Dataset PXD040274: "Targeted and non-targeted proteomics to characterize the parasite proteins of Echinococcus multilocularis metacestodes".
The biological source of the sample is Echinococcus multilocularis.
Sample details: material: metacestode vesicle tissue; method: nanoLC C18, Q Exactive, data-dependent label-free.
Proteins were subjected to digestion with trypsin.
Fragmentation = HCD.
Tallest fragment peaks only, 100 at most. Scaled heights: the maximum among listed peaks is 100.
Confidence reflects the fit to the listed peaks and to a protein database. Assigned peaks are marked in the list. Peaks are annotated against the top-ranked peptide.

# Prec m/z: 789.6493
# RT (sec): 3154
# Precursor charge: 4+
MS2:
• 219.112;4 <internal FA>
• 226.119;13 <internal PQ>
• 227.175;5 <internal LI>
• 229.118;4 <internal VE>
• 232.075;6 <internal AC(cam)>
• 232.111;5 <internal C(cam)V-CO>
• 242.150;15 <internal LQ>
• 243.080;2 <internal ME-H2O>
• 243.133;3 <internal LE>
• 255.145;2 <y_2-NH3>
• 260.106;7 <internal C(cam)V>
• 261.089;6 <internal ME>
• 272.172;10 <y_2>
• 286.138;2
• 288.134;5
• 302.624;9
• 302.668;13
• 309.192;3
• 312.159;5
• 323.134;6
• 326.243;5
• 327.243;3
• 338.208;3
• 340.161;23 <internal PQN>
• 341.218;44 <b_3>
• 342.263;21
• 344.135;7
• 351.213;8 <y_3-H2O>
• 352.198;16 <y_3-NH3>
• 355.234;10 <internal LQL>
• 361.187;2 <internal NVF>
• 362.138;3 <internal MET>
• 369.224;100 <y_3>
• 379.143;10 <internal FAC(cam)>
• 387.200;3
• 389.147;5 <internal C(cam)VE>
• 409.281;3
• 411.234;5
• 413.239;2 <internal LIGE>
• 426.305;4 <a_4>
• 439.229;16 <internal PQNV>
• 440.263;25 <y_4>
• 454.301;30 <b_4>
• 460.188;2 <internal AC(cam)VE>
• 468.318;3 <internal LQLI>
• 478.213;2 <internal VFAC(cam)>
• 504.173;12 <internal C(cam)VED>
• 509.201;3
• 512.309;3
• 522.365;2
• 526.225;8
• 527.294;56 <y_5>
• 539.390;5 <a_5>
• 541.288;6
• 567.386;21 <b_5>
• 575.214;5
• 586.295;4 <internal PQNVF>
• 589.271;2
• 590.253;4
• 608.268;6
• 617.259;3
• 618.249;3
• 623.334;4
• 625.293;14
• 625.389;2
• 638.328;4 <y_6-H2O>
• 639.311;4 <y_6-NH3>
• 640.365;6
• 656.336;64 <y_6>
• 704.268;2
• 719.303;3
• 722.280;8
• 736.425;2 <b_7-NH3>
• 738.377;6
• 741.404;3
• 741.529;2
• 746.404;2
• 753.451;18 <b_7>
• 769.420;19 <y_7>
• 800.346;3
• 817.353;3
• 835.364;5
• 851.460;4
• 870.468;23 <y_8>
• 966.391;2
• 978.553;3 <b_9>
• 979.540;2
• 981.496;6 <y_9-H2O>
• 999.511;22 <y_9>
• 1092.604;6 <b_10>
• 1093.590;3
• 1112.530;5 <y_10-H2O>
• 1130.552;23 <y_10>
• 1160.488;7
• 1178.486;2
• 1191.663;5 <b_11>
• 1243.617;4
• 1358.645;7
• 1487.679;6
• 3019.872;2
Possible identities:
#1 VLQLIGEPQNVFAC(cam)VEDIMETLESAPPR (99%)
PTMs: carbamidomethylation on C14; Calculated monoisotopic mass: 3154.5679 Da; Error: +0.1 ppm; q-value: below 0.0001; Protein: Heterolocus tagous nuclear ribonucleoprotein k (EmuJ_000156500, A0A087VZJ6); Position in protein: 168-195; Protein's organism: Echinococcus multilocularis; Observed mass: 3154.568 Da